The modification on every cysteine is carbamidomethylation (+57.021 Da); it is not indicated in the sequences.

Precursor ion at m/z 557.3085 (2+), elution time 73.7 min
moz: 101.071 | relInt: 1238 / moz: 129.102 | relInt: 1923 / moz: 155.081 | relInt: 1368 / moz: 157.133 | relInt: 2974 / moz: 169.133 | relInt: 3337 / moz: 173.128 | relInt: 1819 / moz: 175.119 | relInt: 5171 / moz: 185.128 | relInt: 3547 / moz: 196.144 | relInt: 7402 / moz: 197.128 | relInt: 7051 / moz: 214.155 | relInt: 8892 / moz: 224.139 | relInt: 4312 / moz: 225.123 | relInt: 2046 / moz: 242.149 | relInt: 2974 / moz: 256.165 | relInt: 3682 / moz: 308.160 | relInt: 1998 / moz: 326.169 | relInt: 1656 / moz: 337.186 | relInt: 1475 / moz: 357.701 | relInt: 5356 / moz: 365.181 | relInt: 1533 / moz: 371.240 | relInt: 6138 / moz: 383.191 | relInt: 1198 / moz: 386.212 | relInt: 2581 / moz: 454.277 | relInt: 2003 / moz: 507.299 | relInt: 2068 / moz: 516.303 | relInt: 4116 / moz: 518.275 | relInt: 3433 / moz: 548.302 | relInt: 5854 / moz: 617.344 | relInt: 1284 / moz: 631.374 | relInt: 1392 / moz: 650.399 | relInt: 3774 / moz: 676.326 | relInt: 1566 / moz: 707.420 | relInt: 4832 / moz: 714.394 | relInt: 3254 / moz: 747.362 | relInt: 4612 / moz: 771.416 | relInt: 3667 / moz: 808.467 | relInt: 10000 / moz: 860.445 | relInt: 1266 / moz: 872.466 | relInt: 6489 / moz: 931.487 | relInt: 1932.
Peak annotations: {"101.071": "a1", "155.081": "int(GP)", "169.133": "int(PV-CO)", "175.119": "y1", "197.128": "int(PV)", "214.155": "a2", "224.139": "b2-H2O", "225.123": "b2-NH3", "242.149": "b2", "326.169": "b3-NH3", "357.701": "y6++", "371.240": "y3", "383.191": "b4-NH3", "386.212": "y7++", "454.277": "y4-CH4SO", "518.275": "y4", "548.302": "p-H2O++", "617.344": "y5", "650.399": "y6-CH4SO", "707.420": "y7-CH4SO", "714.394": "y6", "771.416": "y7", "808.467": "y8-CH4SO", "872.466": "y8"}
Leading candidate: QLTGPVM[Oxidation]PVR
Certainty: confident
Mods: oxidation on M7
Elemental formula: C48H84N14O14S
Calculated mass: 1112.6012 Da
Share of listed intensity explained: 69%
Bond coverage: 7 of 9
Source protein: Large ribosomal subunit protein eL13 (RPL13, P26373)
Taxon: Homo sapiens
Observed mass: 1112.602 Da

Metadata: The sample is from Homo sapiens. Sample conditions: strain: primary erythroid progenitor (CFU-E) cells; material: whole cell lysate; clinical group: healthy donor; treatment: unstimulated, growth factor deprived; method: label-free LC-MS/MS, Q Exactive. Acquired with HCD fragmentation.